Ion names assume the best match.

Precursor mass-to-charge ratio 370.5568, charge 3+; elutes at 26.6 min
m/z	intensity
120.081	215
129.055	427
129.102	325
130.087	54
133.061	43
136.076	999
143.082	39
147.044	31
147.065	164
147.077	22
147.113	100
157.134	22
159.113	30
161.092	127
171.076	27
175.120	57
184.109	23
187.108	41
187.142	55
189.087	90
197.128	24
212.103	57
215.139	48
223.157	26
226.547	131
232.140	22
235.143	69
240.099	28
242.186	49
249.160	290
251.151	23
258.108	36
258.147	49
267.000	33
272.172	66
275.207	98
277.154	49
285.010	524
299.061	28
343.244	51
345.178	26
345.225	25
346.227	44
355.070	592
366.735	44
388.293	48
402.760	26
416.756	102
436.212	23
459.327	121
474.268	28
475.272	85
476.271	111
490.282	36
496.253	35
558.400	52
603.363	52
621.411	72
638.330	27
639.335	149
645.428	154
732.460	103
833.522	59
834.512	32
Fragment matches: 136.076 -> imm. Y | 129.102 -> y_1-H2O | 249.160 -> a_2 | 645.428 -> y_6 | 459.327 -> y_4 | 732.460 -> y_7 | 147.113 -> y_1 | 275.207 -> y_2 | 130.087 -> y_1-NH3 | 558.400 -> y_5 | 277.154 -> b_2 | 258.147 -> int(SVA) | 388.293 -> y_3 | 366.735 -> y_7²⁺ | 345.178 -> int(SSVA)
Ranking:
#1 YITSSVALKK | very strong, 99%
Share of listed intensity explained: 38%
Bond coverage: 8 of 9
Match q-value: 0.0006
Source protein: MBL fold metallo-hydrolase (CBS1_00610, A0ABX5QPN6)
Protein positions: 201-210
Taxon: Fervidobacterium changbaicum
Observed mass: 1108.649 Da
Residues whose order the peaks leave open: Y1-I2

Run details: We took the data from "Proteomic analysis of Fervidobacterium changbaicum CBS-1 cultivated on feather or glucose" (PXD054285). Biological source: Fervidobacterium changbaicum. Comparative shotgun proteomics of the thermophilic bacterium Fervidobacterium changbaicum CBS-1 grown anaerobically on chicken feather or glucose as sole carbon source. Cellular proteome and exoproteome were analysed to find enzymes involved in feather keratin degradation. Sample details: strain: CBS-1; genome: CP026721. The protease used was trypsin. Spectrometer: Orbitrap Exploris 480.